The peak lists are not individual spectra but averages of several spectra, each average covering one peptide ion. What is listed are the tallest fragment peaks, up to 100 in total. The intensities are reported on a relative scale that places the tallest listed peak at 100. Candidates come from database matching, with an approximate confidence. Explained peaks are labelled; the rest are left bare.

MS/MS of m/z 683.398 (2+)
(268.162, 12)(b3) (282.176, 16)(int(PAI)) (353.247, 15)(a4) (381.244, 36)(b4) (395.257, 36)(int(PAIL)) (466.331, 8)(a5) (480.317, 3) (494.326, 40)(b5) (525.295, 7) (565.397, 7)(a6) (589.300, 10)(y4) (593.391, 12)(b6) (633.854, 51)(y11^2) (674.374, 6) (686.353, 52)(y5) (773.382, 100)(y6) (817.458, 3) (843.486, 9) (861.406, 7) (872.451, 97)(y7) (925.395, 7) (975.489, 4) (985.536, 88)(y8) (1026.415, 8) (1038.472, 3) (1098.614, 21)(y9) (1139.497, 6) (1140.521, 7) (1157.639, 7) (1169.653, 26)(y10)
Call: VPAILVSPWIDR
Assignment confidence: confident
Modified residues: none
Chemical formula: C65H104N16O16
Explained intensity: 89%
Bond coverage: 8 of 11

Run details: This sample is of Zea mays origin. Fragmentation mode: CID.